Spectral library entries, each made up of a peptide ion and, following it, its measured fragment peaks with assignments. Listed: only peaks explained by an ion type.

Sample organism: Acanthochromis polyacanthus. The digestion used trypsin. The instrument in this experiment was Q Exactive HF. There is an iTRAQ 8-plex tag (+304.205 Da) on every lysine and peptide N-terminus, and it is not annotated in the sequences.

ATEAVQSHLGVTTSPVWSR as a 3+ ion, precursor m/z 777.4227
101.0712 12 Q immonium
102.0550 6 E immonium
110.0716 100 H immonium
112.0870 3 R-NH3 immonium
158.0934 2 y1-NH3
159.0905 3 W immonium
175.1191 29 y1
305.2104 20 cleaved tag
376.2477 16 b1
431.2039 2 y3-NH3
448.2304 3 y3
477.2959 2 b2
555.7965 2 b8-H2O^2
564.7992 2 b8^2
606.3351 13 b3
644.3502 7 y5
649.8497 2 b10^2
677.3729 20 b4
731.3785 3 y6
832.4326 9 y7
904.4977 13 b6
933.4763 17 y8
973.5149 12 b7-H2O
991.5311 16 b7
1032.5601 4 y9
1089.5673 49 y10
1202.6522 18 y11
Confidence: probable

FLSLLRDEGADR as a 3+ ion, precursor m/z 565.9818
102.0553 5 E immonium
112.0871 15 R-NH3 immonium
158.0923 13 y1-NH3
175.1189 100 y1
273.1179 2 y2-NH3
290.1456 3 y2
305.2095 20 cleaved tag
401.1762 3 y4-NH3
418.2038 14 y4
424.2835 6 a1
452.2748 26 b1
529.2369 6 y5-H2O
547.2454 22 y5
634.3808 8 b3-H2O
652.3959 13 b3
662.2716 12 y6
747.4644 3 b4-H2O
765.4745 5 b4
801.3483 6 y7-NH3
914.4327 5 y8-NH3
1027.5115 2 y9-NH3
1114.5509 5 y10-NH3
Confidence: confident

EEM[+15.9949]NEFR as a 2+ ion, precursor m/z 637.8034
102.0555 9 E immonium
112.0873 12 R-NH3 immonium
158.0930 18 y1-NH3
175.1190 76 y1
305.1600 15 y2-NH3
322.1873 100 y2
406.2596 4 a1
434.2538 42 b1
535.3014 13 a2
548.2442 3 y4-NH3
563.2944 25 b2
565.2704 8 y4
605.8030 47 precursor-CH4SO^2
646.3348 7 b3-CH4SO
777.3539 22 y6-CH4SO
841.3566 3 y6
889.4141 32 b5-CH4SO
953.4066 10 b5
1036.4832 3 b6-CH4SO
Confidence: confident